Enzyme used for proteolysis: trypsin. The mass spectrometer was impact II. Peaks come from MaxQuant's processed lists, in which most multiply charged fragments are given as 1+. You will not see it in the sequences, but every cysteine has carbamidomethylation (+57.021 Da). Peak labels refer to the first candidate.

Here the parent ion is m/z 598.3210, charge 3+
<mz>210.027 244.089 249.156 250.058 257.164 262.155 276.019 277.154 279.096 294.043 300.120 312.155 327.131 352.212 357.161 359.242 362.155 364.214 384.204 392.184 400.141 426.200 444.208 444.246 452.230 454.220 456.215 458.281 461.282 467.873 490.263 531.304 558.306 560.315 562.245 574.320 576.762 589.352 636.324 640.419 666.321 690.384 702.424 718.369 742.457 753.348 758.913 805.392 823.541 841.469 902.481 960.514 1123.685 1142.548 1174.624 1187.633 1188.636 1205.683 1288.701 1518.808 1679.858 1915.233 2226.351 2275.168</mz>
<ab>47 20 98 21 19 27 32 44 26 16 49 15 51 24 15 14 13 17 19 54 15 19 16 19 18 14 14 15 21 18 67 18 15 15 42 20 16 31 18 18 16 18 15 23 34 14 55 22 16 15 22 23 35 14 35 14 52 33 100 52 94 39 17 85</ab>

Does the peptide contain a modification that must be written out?
None.

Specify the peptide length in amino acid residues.
14 residues in total.

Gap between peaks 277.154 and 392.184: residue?
Here the gap is 115.030, a match for aspartate (D) with its residue mass of 115.027.

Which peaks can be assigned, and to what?
y3 +WKK = 461.282; y4 +Q = 589.352; y5 +L = 702.424; y7 +EE = 960.514; y9 +NI = 1187.633; y10 +T = 1288.701; y12++ +DL = 758.913; y13 +Y = 1679.858; b2 +LY = 277.154; b3 +D = 392.184; y10-NH3++ = 636.324; a2 = 249.156; DLTN internal = 444.208

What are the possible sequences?
LYDLTNIEELQWKK
P(correct): 99%